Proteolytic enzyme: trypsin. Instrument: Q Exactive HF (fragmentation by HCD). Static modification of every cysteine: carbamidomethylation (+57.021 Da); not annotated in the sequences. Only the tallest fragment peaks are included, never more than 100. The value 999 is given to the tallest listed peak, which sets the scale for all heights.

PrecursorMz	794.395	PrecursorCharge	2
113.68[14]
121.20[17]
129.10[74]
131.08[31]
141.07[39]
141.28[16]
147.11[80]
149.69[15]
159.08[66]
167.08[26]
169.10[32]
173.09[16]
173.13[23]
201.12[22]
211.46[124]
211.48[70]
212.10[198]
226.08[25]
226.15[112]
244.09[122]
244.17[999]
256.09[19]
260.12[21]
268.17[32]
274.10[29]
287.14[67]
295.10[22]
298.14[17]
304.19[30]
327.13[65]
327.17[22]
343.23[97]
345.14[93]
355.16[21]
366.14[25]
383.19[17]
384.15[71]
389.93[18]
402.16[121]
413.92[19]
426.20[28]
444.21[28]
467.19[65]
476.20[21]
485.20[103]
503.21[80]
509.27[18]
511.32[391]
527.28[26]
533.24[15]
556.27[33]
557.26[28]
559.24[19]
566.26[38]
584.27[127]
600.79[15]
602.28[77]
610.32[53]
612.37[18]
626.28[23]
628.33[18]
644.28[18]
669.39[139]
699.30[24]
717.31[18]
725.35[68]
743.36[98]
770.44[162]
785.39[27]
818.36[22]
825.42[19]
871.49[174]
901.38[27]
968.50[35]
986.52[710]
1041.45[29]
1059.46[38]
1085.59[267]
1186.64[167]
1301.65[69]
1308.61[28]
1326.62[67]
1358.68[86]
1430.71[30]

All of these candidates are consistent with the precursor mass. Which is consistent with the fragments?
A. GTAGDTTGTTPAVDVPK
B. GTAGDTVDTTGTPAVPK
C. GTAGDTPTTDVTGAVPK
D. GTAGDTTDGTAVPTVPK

B fits best.

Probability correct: 0.99
Peak labels: y2 244.17 | y10 986.52 | y5 511.32 | y11 1085.59 | b3-H2O 212.10 | y9 871.49 | y12 1186.64 | y8 770.44 | y7 669.39 | b7-H2O 584.27 | int(AGD) 244.09 | b5 402.16 | y2-H2O 226.15 | b6-H2O 485.20 | y3 343.23 | int(TAGD) 345.14 | y14 1358.68 | y1 147.11 | b6 503.21 | b7 602.28 | y1-H2O 129.10 | b5-H2O 384.15 | y13 1301.65 | b15-H2O 1326.62 | b4 287.14 | b2 159.08 | b2-H2O 141.07 | b12-H2O 1059.46 | y10-H2O 968.50 | int(PAV) 268.17 | int(PA) 169.10 | a2 131.08 | int(GDT) 274.10 | b10-H2O 901.38 | precursor-H2O++ 785.39 | b8-H2O 699.30 | int(TV-CO) 173.13 | b9 818.36 | int(TV) 201.12 | int(GTPA) 327.17 | int(TTG) 260.12 | int(GDT-H2O) 256.09 | y6 612.37 | b8 717.31 | int(TA) 173.09